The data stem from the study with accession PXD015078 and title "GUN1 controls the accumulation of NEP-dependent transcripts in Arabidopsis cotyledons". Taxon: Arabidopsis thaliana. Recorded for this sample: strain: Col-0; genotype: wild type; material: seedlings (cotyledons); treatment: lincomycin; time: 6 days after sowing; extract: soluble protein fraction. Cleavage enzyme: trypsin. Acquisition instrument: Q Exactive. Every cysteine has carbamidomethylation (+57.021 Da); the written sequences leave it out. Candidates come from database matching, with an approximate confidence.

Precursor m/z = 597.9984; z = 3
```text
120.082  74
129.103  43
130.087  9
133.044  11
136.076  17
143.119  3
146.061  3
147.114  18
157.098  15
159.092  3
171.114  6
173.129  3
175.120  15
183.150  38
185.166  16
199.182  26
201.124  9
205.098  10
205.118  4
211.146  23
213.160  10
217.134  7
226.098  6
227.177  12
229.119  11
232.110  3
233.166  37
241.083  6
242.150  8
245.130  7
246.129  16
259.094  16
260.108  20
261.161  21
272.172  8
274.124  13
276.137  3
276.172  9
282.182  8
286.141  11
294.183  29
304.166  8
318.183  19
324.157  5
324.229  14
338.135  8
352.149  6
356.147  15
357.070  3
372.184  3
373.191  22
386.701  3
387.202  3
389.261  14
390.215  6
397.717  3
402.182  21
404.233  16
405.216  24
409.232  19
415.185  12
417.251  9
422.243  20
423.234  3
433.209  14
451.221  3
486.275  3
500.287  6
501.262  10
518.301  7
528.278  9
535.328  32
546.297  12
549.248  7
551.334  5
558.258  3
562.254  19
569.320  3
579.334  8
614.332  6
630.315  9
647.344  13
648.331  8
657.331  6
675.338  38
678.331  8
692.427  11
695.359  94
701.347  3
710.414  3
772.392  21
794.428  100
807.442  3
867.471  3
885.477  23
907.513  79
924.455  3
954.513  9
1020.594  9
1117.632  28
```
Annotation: 147.114 y1, 294.183 y2, 422.243 y3, 535.328 y4, 695.359 y5, 794.428 y6, 397.717 y6++, 907.513 y7, 1020.594 y8, 261.161 b2, 318.183 b3, 417.251 b4, 546.297 b5, 675.338 b6, 772.392 b7, 885.477 b8, 129.103 y1-H2O, 130.087 y1-NH3, 276.172 y2-H2O, 404.233 y3-H2O, 405.216 y3-NH3, 518.301 y4-NH3, 678.331 y5-NH3, 657.331 b6-H2O, 867.471 b8-H2O, 233.166 a2, 647.344 a6, 157.098 int GV, 183.150 int PI-CO, 185.166 int IV-CO, 199.182 int II-CO, 201.124 int VE-CO, 205.098 int FG, 211.146 int PI, 213.160 int IV, 227.177 int II, 229.119 int VE, 241.083 int EE-H2O, 242.150 int LQ, 246.129 int CL-CO, 259.094 int EE, 260.108 int VC, 274.124 int CL, 276.137 int QF, 286.141 int GVE, 304.166 int FGV, 324.229 int PII, 338.135 int EEP-H2O, 356.147 int EEP, 373.191 int IVC, 402.182 int CLQ, 415.185 int GVEE, 433.209 int FGVE, 486.275 int IIVC, 120.082 immonium F, 133.044 immonium C(cam)
Best hit: IFGVEEPIIVCLQFK
Conf.: very strong
Runners-up: none found
Mods: only the fixed ones
Chemical formula: C85H134N18O22S
Mass error: +5.2 ppm
Intensity explained: 79%
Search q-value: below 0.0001
Observed mass: 1790.973 Da